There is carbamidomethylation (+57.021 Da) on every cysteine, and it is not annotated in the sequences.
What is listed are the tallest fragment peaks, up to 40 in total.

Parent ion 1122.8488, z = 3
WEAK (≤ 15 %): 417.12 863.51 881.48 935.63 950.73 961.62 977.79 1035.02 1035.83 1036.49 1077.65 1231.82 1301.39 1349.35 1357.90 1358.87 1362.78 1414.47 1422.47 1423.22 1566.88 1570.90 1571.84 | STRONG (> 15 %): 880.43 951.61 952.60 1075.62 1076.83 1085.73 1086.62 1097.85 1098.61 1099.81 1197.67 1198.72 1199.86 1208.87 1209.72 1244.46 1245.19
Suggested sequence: (pyro)-QLADLENLAFVTDGNFDSASSLNSDNLDAGNR
Est. probability: 90%
Other possibilities: -
Modifications: cyclisation to pyroglutamate on the N-terminus | Calculated monoisotopic mass: 3365.5284 Da | Precursor mass error: -1.1 ppm | Bond coverage: 13 of 31 | From protein: tRNA (guanine(27)-N(2))-dimethyltransferase (TRMT1L, Q7Z2T5) | Position in protein: 87-118 | Order not fixed by the main ion series: Q1-L2, A3-L5, N7-L8, G14-A19, S20-L22, S24-D28, A29-R32
Marked peaks: 417.12 is y4, 863.51 is b8-17, 880.43 is b8, 881.48 is b8 iso1, 951.61 is b9, 952.60 is b9 iso1, 961.62 is y9, 977.79 is y19^2, 1035.02 is y20^2, 1075.62 is y10, 1085.73 is y21^2, 1098.61 is b10, 1197.67 is b11, 1198.72 is b11 iso1, 1199.86 is y23-18^2, 1208.87 is y23^2, 1244.46 is y24^2, 1357.90 is y26^2, 1362.78 is y13, 1422.47 is y27^2, 1566.88 is b15-18, 1571.84 is y30^2

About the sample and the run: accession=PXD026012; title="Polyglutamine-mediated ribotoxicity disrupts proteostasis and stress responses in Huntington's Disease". The study covers Homo sapiens and Mus musculus. The sample: method: CID, ion trap MS/MS peak list (MaxQuant). Proteins were proteolysed with trypsin. Fragments were measured at unit resolution, so match them within 0.5 m/z.